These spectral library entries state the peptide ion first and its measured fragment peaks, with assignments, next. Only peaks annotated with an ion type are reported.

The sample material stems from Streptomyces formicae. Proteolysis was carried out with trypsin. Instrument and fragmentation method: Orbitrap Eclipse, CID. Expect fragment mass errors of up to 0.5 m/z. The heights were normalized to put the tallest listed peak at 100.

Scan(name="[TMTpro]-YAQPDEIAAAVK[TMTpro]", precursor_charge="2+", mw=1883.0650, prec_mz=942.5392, peakList=[(440.3,6.8,"a(1)"),(451.4,33.9,"y(1)"),(468.3,22.1,"b(1)"),(539.3,22.5,"b(2)"),(550.4,21.8,"y(2)"),(621.5,22.1,"y(3)"),(639.4,8.7,"a(3)"),(667.4,74.7,"b(3)"),(668.4,8.8,"b(3) 13C"),(692.5,19.5,"y(4)"),(763.5,25.7,"y(5)"),(876.6,12.8,"y(6)"),(879.4,28.4,"b(5)"),(1005.6,24.3,"y(7)"),(1008.5,18.4,"b(6)"),(1121.6,26.1,"b(7)"),(1192.6,21.6,"b(8)"),(1217.7,100.0,"y(9)"),(1218.7,24.1,"y(9) 13C"),(1263.6,26.4,"b(9)"),(1264.7,6.4,"b(9) 13C"),(1328.7,8.3,"y(10)-17"),(1334.7,33.0,"b(10)"),(1335.6,8.4,"b(10) 13C"),(1345.8,13.2,"y(10)"),(1416.8,26.0,"y(11)"),(1417.7,8.9,"y(11) 13C"),(1433.7,44.3,"b(11)"),(1434.7,12.2,"b(11) 13C")])
Match confidence: 0.99